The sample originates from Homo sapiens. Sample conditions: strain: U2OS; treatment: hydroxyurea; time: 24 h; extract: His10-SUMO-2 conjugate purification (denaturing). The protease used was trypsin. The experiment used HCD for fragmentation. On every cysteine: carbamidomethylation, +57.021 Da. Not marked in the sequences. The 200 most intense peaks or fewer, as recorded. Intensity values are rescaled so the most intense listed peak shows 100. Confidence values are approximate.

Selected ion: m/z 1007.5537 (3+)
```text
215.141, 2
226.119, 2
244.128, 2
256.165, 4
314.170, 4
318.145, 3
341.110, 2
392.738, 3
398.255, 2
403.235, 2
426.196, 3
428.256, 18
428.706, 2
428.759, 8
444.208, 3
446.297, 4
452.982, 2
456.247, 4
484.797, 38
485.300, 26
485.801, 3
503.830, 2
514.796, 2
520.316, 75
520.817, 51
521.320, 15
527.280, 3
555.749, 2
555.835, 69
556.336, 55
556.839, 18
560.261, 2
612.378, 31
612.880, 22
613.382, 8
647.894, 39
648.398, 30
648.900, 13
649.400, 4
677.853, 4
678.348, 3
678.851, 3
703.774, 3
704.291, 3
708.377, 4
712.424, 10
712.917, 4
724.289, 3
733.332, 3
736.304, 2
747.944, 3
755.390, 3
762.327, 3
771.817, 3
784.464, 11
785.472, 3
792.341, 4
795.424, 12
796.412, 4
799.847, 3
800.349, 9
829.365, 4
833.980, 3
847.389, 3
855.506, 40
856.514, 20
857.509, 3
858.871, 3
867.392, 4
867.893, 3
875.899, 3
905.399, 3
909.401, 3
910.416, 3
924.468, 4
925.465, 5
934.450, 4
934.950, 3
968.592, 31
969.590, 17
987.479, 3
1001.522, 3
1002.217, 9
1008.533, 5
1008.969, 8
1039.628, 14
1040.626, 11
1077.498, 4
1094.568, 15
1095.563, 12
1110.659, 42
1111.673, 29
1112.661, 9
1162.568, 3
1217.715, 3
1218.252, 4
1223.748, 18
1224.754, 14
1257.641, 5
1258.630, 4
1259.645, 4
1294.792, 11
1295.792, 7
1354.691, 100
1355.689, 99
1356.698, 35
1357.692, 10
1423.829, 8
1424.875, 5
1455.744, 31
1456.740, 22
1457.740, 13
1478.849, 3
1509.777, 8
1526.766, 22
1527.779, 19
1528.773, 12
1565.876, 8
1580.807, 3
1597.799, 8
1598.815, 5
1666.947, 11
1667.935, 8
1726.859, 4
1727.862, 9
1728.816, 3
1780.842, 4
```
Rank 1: [Carbamyl]-VRTISALAIAALAEAATPYGIESFDSVLK
Assignment confidence: 98%
PTMs: carbamylation on the N-terminus
Chemical formula: C136H222N34O43
Calculated mass: 3019.6230 Da
Mass error: +5.4 ppm
Source protein: Splicing factor 3B subunit 1 (SF3B1, O75533)
Location: 701-729
Taxon: Homo sapiens
Fragment annotation: y4-NH3^2+ at 215.141, internal-AAT-H2O at 226.119, internal-AAT at 244.128, internal-ALA at 256.165, internal-LAE at 314.170, internal-PYG at 318.145, b7^2+ at 392.738, b8^2+ at 428.256, b8^2+ isotope at 428.759, y4 at 446.297, b9^2+ at 484.797, b9^2+ isotope at 485.300, b9^2+ 2nd isotope at 485.801, b10^2+ at 520.316, b10^2+ isotope at 520.817, b10^2+ 2nd isotope at 521.320, b11^2+ at 555.835, b11^2+ isotope at 556.336, b11^2+ 2nd isotope at 556.839, b12^2+ at 612.378, b12^2+ isotope at 612.880, b12^2+ 2nd isotope at 613.382, b13^2+ at 647.894, b13^2+ isotope at 648.398, b13^2+ 2nd isotope at 648.900, b13^2+ 3rd isotope at 649.400, y12^2+ at 677.853, y12^2+ isotope at 678.348, y12^2+ 2nd isotope at 678.851, b14^2+ at 712.424, b15^2+ at 747.944, b7 at 784.464, b7 isotope at 785.472, y7 at 795.424, b17^2+ at 833.980, b8 at 855.506, b8 isotope at 856.514, y8 at 924.468, y8 isotope at 925.465, b9 at 968.592, b9 isotope at 969.590, b10 at 1039.628, b10 isotope at 1040.626, y10 at 1094.568, y10 isotope at 1095.563, b11 at 1110.659, b12 at 1223.748, b12 isotope at 1224.754, y11 at 1257.641, b13 at 1294.792, b13 isotope at 1295.792, y12 at 1354.691, y12 isotope at 1355.689, y12 2nd isotope at 1356.698, y12 3rd isotope at 1357.692, b14 at 1423.829, y13 at 1455.744, y13 isotope at 1456.740, y13 2nd isotope at 1457.740, y14 at 1526.766, y14 isotope at 1527.779, y14 2nd isotope at 1528.773, y15-NH3 at 1580.807, y15 at 1597.799, y15 isotope at 1598.815, b17 at 1666.947, y16 at 1726.859, y17-NH3 at 1780.842